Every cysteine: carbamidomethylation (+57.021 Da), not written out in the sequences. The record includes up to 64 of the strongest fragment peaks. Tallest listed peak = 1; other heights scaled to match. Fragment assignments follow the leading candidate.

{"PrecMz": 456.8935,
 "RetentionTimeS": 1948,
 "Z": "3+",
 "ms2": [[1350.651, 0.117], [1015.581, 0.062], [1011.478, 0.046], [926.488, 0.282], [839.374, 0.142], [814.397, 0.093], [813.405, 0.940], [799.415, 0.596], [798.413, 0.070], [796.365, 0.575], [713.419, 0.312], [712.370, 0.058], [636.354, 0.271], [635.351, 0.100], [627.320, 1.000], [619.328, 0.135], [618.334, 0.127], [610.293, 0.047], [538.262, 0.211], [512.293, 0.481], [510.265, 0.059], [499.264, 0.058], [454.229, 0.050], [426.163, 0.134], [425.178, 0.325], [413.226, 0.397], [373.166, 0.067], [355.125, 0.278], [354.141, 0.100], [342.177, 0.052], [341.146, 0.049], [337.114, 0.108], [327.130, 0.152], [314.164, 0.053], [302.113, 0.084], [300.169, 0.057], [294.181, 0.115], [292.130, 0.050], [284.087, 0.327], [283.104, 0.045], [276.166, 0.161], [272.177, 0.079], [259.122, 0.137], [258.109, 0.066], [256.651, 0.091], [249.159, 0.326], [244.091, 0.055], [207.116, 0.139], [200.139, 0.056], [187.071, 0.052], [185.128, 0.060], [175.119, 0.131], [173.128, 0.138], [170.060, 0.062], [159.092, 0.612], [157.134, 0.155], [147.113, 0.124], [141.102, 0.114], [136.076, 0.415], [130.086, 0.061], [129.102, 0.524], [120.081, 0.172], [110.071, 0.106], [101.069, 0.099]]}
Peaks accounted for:
ion	m/z
Imm-H	110.071
internal AL-CO	157.134
Imm-W	159.092
y1	175.119
internal AL	185.128
internal DA	187.071
y3^2	207.116
internal GDA	244.091
y4^2	256.651
internal DAA	258.109
internal LW-CO	272.177
y2	276.166
b3-H2O	283.104
b3-NH3	284.087
internal LW	300.169
internal WD	302.113
y5^2	314.164
b4-H2O	354.141
b4-NH3	355.125
y3	413.226
b5-H2O	425.178
b5-NH3	426.163
y8^2	499.264
y4	512.293
b6-H2O	538.262
y5-NH3	610.293
y5	627.320
y6-NH3	796.365
y6	813.405
b8-H2O	839.374
y7	926.488
Candidates: {"QGDAALWDVHTR": "confident"}
Modifications: none | Molecular formula: C59H89N19O19 | Mass error: +0.3 ppm | Matched intensity: 60% | Bond coverage: 8 of 11 | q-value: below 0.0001 | Species: Sordaria macrospora | Neutral mass: 1367.659 Da | Stretches of unproven order: Q1-A4

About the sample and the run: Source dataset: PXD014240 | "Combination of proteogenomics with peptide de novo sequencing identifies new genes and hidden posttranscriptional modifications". Sample origin: Sordaria macrospora. Protease used: trypsin.